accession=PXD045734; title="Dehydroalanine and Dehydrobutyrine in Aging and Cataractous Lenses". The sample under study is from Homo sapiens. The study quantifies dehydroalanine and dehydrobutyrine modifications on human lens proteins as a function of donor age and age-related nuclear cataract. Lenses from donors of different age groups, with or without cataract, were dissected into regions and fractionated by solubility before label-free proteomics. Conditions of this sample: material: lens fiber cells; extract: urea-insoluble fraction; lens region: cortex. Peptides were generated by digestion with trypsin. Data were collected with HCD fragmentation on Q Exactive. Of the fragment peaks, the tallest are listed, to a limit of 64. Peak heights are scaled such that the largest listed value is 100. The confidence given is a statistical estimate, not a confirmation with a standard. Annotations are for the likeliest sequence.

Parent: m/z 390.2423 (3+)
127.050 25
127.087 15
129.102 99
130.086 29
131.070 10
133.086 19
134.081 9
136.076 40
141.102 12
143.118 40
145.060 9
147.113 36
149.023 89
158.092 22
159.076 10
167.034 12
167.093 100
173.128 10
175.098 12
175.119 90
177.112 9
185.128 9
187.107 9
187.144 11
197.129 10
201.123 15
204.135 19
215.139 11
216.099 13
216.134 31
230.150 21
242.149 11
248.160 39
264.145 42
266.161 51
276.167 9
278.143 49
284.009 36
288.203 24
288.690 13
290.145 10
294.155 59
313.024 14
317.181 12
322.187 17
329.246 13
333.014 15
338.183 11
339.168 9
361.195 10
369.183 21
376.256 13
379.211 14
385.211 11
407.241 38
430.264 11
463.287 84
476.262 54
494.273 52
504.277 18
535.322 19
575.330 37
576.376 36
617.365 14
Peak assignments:
129.10 → y1-H2O
130.09 → y1-NH3
147.11 → y1
167.09 → a1
230.15 → y2-H2O
248.16 → y2
266.16 → a2
288.69 → y5^2
294.16 → b2
317.18 → int SKT
376.26 → y3
407.24 → b3
430.26 → int LSKT
463.29 → y4
476.26 → b4-H2O
494.27 → b4
575.33 → b5-H2O
576.38 → y5
Peptide: [Carbamidomethyl]-HVLSVLSKTK (possible, 40%); H[Carbamidomethyl]VLSVLSKTK (unlikely, 30%); anything else (unlikely, 30%)
The fragments leave the site open.
Precursor neutral mass: 1167.705 Da